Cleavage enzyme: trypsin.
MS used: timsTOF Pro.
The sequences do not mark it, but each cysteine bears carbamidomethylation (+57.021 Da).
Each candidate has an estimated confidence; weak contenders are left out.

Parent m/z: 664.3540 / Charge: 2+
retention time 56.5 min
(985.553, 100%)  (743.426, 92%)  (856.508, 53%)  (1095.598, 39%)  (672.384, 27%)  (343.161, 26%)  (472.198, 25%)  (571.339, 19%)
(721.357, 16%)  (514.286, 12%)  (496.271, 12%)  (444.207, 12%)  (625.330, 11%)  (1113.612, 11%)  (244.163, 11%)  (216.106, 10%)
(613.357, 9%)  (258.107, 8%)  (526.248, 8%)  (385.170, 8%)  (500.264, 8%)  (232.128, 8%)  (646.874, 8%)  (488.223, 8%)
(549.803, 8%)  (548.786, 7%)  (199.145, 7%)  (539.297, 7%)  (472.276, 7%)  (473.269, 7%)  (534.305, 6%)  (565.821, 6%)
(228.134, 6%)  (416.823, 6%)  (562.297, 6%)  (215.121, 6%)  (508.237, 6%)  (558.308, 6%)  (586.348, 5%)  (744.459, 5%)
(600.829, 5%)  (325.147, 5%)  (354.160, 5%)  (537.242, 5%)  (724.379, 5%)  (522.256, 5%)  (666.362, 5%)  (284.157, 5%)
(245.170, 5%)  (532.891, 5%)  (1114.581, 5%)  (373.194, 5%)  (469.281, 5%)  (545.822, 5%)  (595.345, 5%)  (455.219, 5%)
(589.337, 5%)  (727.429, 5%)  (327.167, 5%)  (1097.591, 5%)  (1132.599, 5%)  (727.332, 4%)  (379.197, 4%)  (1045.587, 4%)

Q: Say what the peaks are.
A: y(9) 985.553, y(7) 743.426, y(8) 856.508, y(10)-H2O 1095.598, y(6) 672.384, b(3) 343.161, b(4) 472.198, y(5) 571.339, a(4) 444.207, y(10) 1113.612, y(2) 244.163, internal QE 258.107, y(10)-NH3 2+ 548.786, y(4) 472.276, internal VQ 228.134, b(3)-H2O 325.147

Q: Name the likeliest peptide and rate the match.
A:
1. DVQEIATVVEPK, near certain, 99%

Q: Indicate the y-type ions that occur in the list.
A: y2, y4, y5, y6, y7, y8, y9 and y10.